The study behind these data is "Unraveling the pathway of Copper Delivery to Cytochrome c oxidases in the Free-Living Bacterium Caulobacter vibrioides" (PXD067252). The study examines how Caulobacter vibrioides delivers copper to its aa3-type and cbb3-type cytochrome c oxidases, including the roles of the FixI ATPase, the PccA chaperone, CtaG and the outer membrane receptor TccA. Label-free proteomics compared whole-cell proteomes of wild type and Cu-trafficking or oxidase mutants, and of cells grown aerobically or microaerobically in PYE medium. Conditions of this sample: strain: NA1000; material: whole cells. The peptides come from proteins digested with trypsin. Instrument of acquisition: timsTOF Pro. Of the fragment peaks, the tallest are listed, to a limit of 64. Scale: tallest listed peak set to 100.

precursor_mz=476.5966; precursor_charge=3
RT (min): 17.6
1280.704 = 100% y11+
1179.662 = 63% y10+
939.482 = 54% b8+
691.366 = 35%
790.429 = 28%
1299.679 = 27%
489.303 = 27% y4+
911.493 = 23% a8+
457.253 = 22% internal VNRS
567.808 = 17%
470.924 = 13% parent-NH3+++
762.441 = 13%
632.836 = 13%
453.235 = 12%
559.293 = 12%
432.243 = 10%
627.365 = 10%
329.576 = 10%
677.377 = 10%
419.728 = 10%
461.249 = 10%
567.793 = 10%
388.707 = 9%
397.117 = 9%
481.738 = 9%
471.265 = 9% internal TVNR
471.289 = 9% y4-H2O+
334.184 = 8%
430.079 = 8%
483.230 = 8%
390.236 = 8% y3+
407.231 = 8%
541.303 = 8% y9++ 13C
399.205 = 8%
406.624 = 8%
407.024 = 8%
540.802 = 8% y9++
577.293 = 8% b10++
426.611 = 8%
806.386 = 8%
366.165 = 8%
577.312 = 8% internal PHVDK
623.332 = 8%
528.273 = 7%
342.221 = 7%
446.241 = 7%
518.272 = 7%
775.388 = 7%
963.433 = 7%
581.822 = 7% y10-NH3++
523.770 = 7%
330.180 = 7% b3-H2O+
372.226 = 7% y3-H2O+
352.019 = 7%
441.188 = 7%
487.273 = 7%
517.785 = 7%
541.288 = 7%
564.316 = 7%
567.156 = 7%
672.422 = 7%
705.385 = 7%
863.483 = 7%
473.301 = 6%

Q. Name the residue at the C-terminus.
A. K, lysine.

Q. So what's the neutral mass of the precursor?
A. Result 1426.768 Da; calc: (m/z − 1.00728) × 3.

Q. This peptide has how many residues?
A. A total of 12 residues.

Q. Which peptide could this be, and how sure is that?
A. FTVNRSPHVDKK
ID confidence: near certain

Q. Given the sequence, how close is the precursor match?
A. The deviation from the calculated m/z of 476.5966 is -0.1 ppm.

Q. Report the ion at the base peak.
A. m/z 1280.704 is labelled y11+, which refers to the last 11 residues (TVNRSPHVDKK), charge 1+.

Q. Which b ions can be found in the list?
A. b8 and b10.